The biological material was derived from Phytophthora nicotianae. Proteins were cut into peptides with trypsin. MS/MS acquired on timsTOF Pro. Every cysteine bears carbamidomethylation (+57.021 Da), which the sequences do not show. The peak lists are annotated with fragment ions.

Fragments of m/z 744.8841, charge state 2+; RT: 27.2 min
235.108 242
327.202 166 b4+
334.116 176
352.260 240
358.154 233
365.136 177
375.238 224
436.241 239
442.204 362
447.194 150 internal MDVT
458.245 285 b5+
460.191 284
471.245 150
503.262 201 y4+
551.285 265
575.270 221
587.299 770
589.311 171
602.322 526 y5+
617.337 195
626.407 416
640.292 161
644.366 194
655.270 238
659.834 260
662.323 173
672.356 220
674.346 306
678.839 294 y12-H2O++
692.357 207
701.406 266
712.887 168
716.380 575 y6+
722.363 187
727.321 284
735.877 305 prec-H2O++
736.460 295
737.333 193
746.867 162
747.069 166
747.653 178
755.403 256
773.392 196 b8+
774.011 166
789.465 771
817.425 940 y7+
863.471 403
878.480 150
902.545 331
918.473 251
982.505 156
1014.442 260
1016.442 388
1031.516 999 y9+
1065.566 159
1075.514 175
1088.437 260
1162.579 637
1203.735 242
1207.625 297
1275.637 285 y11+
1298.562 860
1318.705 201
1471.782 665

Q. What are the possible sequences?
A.
#1 GGVIMDVTNVEQAR | secure, 99%

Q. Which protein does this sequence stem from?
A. pyridoxal 5'-phosphate synthase (glutamine hydrolyzing) (L914_04131, W2NU71), residues 30 to 43; number of other genes with the same peptide: 1.

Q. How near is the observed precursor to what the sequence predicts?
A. Taking 744.8774 as the calculated m/z, the error equals +9.0 ppm.